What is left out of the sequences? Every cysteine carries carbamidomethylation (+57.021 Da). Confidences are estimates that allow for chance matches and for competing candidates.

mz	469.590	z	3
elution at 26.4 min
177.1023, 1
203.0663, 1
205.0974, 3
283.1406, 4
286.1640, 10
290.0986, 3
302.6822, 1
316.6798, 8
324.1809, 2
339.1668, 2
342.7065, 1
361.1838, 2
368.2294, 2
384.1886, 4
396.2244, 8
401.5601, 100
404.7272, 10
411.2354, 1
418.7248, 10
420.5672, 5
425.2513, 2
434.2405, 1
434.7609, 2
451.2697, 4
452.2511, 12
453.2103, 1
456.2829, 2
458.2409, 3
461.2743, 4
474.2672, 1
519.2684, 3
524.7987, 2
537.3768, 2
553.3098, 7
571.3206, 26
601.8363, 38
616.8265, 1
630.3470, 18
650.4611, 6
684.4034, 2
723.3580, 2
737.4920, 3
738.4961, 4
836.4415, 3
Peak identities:
m/z 361.1838: y3
m/z 474.2672: y4
m/z 571.3206: y5
m/z 286.1640: y5(2+)
m/z 684.4034: y6
m/z 342.7065: y6(2+)
m/z 411.2354: y7(2+)
m/z 524.7987: y9(2+)
m/z 553.3098: y10(2+)
m/z 601.8363: y11(2+)
m/z 401.5601: y11(3+)
m/z 630.3470: y12(2+)
m/z 420.5672: y12(3+)
m/z 205.0974: b2
m/z 458.2409: b5
m/z 723.3580: b7
m/z 836.4415: b8
m/z 418.7248: b8(2+)
m/z 616.8265: b12(2+)
m/z 177.1023: a2
m/z 519.2684: internal-PGVQH
What it could be:
1. FGPGVQHLPLADR 0.99
Mods: none; Chemical formula: C64H99N19O17; Calculated mass: 1405.7466 Da; Bonds covered: 11 of 12; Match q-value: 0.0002; Termini: one end was not made by the enzyme

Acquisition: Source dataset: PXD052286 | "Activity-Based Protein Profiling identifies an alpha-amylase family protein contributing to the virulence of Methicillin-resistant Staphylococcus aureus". The sample under study is from Staphylococcus aureus. The sample: strain: USA300 JE2; material: cells; medium: tryptic soy agar with 100 mM MgCl2; time: 24 h growth; extract: streptavidin enrichment of probe-labelled proteins. The peptides result from digestion with trypsin. The spectra come from LTQ Orbitrap, and fragmentation was by CID.